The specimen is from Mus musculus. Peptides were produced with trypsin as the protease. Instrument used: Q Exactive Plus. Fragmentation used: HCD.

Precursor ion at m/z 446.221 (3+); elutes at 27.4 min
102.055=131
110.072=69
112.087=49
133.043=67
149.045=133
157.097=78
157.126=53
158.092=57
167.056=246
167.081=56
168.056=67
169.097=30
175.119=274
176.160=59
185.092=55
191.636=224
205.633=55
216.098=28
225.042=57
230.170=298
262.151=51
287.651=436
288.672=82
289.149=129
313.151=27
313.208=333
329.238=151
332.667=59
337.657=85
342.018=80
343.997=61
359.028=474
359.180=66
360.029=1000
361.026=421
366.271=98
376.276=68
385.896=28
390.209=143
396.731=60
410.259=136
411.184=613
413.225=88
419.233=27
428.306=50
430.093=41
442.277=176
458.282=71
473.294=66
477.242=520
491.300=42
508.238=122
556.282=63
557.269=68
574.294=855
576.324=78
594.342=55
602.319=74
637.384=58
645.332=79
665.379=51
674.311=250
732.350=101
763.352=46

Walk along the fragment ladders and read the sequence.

The precursor's neutral mass is 1335.641 Da, given m/z 446.221 and charge 3+.

Reading the y ions from the C-terminus, with water plus a proton (19.018) as the start:
y1 175.119: +156.101 = R
y2 262.151: +87.032 = S
y3 390.209: +128.058 = Q
y4 477.242: +87.033 = S
y5 574.294: +97.052 = P
y6 645.332: +71.038 = A
Last y -> MH+ (whole peptide): 691.32 = an open gap

b series (read from the N-terminus; start 1.007, a proton):
b1 411.184: +410.177 = T(+79.97) with the terminal +229.16
b2 508.238: +97.054 = P
b? 763.352: +255.114 = an open gap

Given the precursor mass, the b ion at 508.238 and the y ion at 645.332 break bonds that are 184.09 apart: a gap consistent with P + S

Putting the steps together: [TMT6plex]-T[Phospho]P<gap 184.09>APSQSR. This is not a full sequence.

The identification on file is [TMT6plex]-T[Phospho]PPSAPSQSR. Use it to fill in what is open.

PS weighs 184.085, for the gap of 184.09.
Its calculated mass is 1335.639 Da, and the precursor gives 1335.641.

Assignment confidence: 99%
Annotated peaks:
y1: 175.119
y2: 262.151
y3: 390.209
y4: 477.242
y5: 574.294
y5^2: 287.651
y6: 645.332
b1: 411.184
b2: 508.238
b5: 763.352
y1-17: 158.092
y5-18: 556.282
y5-17: 557.269
b2-98: 410.259
b4-98: 594.342
b4-18: 674.311
b5-98: 665.379
internal PS-28: 157.097
internal PS-18: 167.081
internal AP: 169.097
internal PS: 185.092
internal SQ: 216.098
internal PSQ: 313.151
imm(R-17): 112.087
intact tag: 230.170